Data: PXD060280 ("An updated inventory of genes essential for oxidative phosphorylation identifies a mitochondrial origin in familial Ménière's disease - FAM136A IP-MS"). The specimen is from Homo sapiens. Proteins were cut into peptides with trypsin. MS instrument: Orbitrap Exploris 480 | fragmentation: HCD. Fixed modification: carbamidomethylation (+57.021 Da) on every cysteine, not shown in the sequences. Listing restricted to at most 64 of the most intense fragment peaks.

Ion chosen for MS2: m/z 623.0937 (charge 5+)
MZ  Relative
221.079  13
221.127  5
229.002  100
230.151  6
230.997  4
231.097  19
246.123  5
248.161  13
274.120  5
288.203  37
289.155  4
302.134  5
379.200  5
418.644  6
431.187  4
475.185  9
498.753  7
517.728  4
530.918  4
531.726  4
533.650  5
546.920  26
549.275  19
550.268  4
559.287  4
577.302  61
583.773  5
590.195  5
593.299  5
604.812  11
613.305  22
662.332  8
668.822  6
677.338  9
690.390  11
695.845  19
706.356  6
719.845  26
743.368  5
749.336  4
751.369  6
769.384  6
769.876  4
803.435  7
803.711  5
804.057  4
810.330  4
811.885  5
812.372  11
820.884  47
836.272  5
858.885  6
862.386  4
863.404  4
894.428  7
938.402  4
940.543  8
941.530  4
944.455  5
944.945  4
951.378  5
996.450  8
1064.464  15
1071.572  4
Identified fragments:
231.097  b2
288.203  y2
302.134  b3
498.753  y9(2+)
549.275  y10(2+)
613.305  y11(2+)
668.822  y12-NH3(2+)
677.338  y12(2+)
706.356  y18(3+)
894.428  y22(3+)
944.455  y16(2+)
Ranking:
1. TEAESWYQTKYEELQQTAGRHGDDLR, probability 90%
Elemental formula: C133H199N39O48; Theoretical neutral mass: 3110.4330 Da; Precursor mass error: -0.3 ppm; Share of listed intensity explained: 20%; Backbone bonds with an ion: 10 of 25; Protein: Keratin, type II cytoskeletal 5 (KRT5, P13647); Protein's organism: Homo sapiens; Order not fixed by the main ion series: T1-E2, S5-Q8, T9-K10, Y11-L14, A18-D24, L25-R26